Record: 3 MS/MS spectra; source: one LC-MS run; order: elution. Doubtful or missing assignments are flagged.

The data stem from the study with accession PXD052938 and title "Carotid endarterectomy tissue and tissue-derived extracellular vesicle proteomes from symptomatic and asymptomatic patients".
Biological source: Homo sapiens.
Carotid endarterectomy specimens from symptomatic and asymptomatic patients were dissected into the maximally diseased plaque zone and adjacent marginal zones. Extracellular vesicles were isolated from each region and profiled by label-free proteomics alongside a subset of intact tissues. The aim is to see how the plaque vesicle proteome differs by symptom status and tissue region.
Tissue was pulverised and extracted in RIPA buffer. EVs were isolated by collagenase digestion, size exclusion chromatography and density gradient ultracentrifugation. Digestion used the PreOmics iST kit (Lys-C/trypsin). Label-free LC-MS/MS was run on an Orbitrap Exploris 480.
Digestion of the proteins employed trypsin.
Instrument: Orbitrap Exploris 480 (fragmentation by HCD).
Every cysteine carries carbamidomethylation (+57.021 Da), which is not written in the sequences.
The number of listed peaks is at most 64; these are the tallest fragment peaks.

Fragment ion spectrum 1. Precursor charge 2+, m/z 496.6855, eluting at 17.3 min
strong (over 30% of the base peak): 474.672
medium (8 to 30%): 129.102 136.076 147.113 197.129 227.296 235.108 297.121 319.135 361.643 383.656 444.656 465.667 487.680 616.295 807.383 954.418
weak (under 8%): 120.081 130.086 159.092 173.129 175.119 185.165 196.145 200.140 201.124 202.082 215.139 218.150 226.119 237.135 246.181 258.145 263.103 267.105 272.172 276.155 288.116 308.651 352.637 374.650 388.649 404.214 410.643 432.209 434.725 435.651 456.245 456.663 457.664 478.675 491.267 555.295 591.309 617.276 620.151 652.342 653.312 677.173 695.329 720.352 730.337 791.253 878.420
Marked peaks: none
Candidate sequences: none found

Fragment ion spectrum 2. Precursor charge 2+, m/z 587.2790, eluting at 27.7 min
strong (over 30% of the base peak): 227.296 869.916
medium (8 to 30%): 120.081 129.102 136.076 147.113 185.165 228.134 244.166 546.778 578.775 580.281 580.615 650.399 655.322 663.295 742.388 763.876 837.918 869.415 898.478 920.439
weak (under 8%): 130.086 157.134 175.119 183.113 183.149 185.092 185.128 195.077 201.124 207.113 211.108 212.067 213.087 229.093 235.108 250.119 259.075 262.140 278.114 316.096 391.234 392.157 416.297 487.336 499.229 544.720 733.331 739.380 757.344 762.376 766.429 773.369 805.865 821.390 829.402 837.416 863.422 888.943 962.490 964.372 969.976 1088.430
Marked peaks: none
Candidate sequences: none found

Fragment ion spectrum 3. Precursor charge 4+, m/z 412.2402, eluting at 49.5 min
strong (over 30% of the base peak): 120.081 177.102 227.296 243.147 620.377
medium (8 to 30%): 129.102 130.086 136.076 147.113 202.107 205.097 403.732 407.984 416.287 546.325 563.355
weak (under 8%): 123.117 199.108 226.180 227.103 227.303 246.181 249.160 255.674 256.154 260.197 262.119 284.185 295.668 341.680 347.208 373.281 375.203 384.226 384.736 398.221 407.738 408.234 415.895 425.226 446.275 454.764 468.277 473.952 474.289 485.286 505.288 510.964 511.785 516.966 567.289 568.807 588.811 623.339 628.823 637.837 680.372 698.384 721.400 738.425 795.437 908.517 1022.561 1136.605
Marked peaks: none
Candidate sequences: unknown